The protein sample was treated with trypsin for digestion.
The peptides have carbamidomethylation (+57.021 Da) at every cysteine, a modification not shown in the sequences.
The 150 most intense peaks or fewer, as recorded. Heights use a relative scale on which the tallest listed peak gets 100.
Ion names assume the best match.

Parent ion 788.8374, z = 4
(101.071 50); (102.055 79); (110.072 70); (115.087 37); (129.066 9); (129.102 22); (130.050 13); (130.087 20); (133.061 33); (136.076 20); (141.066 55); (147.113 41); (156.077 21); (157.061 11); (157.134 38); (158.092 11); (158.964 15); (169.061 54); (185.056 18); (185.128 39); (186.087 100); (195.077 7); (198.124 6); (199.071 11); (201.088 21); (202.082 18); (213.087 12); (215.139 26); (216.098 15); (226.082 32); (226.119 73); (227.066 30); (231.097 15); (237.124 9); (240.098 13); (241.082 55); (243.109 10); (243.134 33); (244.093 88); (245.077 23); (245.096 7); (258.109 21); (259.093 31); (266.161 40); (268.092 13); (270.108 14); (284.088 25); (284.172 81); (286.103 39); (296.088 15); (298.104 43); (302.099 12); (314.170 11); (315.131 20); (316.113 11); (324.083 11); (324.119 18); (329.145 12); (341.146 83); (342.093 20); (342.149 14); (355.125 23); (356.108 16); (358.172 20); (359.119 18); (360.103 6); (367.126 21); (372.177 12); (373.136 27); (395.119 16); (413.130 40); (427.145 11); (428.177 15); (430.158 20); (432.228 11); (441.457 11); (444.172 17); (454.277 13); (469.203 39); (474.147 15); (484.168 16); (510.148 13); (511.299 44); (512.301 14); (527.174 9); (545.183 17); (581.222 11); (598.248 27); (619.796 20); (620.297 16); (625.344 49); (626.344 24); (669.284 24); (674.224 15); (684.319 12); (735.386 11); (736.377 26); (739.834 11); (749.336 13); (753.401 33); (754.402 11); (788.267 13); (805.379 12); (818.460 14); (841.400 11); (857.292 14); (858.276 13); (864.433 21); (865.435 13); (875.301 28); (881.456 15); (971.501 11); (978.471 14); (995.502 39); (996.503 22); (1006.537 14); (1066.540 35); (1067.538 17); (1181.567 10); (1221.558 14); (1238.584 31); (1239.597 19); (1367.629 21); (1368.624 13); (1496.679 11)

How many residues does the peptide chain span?
29 residues in total.

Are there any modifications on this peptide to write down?
None.

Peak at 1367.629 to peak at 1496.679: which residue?
The spacing of 129.050 matches glutamate (E), whose residue mass is 129.043.

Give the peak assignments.
- 101.071: imm Q
- 102.055: imm E
- 110.072: imm H
- 129.102: y1-H2O
- 130.087: y1-NH3
- 147.113: y1
- 158.092: a2
- 169.061: b2-NH3
- 186.087: b2
- 244.093: int. GDA
- 245.096: int. GDA 13C
- 266.161: y2-H2O
- 284.088: int. EGD-H2O
- 284.172: y2
- 298.104: b3-NH3
- 302.099: int. EGD
- 314.170: int. EAL
- 315.131: b3
- 316.113: int. EEG
- 329.145: int. QEA
- 341.146: int. PQD
- 342.093: int. EDD-H2O
- 342.149: int. PQD 13C
- 355.125: int. DQE-H2O
- 359.119: int. NED
- 360.103: int. EDD
- 372.177: int. LEE
- 373.136: int. DQE
- 413.130: b4-NH3
- 428.177: int. ENSP
- 430.158: b4
- 444.172: int. DQEA
- 454.277: y4
- 469.203: int. PQDQ
- 474.147: int. NEDD
- 511.299: y5
- 512.301: y5 13C
- 527.174: b5-H2O
- 545.183: b5
- 598.248: int. PQDQE
- 619.796: y12++
- 620.297: y12++ 13C
- 625.344: y6
- 626.344: y6 13C
- 669.284: int. PQDQEA
- 674.224: b6
- 684.319: y13++
- 736.377: y7-NH3
- 739.834: y14-H2O++
- 753.401: y7
- 754.402: y7 13C
- 805.379: y15++
- 857.292: b8-H2O
- 858.276: b8-NH3
- 864.433: y8-NH3
- 865.435: y8-NH3 13C
- 875.301: b8
- 881.456: y8
- 978.471: y9-NH3
- 995.502: y9
- 996.503: y9 13C
- 1066.540: y10
- 1067.538: y10 13C
- 1181.567: y11
- 1221.558: y12-NH3
- 1238.584: y12
- 1239.597: y12 13C
- 1367.629: y13
- 1368.624: y13 13C
- 1496.679: y14

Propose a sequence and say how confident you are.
{"ANEDDENSPQDQEALEEGDANQQNGGIHK": "99%"}

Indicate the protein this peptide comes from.
Lipoprotein(a) like 2, pseudogene (Lpal2, D3ZVB6), residues 24 to 52.

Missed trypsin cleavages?
None present.

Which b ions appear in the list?
b2, b3, b4, b5, b6 and b8.

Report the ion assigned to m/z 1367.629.
At m/z 1367.629: y13, corresponding to the last 13 residues (EGDANQQNGGIHK), charge 1+.